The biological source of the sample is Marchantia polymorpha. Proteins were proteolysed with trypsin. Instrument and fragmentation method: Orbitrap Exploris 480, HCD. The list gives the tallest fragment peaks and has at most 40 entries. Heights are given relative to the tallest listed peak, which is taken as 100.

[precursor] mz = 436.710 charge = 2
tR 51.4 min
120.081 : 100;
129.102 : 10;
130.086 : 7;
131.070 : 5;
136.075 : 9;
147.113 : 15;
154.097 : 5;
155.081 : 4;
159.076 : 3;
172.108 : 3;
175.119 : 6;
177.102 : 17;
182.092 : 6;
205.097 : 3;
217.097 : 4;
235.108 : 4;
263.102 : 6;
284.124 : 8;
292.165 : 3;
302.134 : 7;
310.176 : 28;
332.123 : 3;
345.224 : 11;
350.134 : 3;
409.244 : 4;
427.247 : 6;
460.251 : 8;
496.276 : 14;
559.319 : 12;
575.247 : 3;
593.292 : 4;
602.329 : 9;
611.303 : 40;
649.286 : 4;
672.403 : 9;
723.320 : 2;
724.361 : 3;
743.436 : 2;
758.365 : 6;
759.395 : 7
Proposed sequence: GGFDSVYK
Certainty: confident, 99%
Could also be: none close
Formula: C40H57N9O13 | Share of listed intensity explained: 72% | Neutral mass: 871.405 Da | Residues whose order the peaks leave open: none
Peak assignments: y1 = 147.113 | y2 = 310.176 | y3 = 409.244 | y4 = 496.276 | y5 = 611.303 | y6 = 758.365 | y1-18 = 129.102 | y1-17 = 130.086 | y2-18 = 292.165 | y5-18 = 593.292 | int(GF-28) = 177.102 | int(GF) = 205.097 | int(FD-28) = 235.108 | int(FD) = 263.102 | int(DSV-18) = 284.124 | int(DSV) = 302.134 | int(FDS-18) = 332.123 | int(FDS) = 350.134 | imm. F = 120.081 | imm. Y = 136.075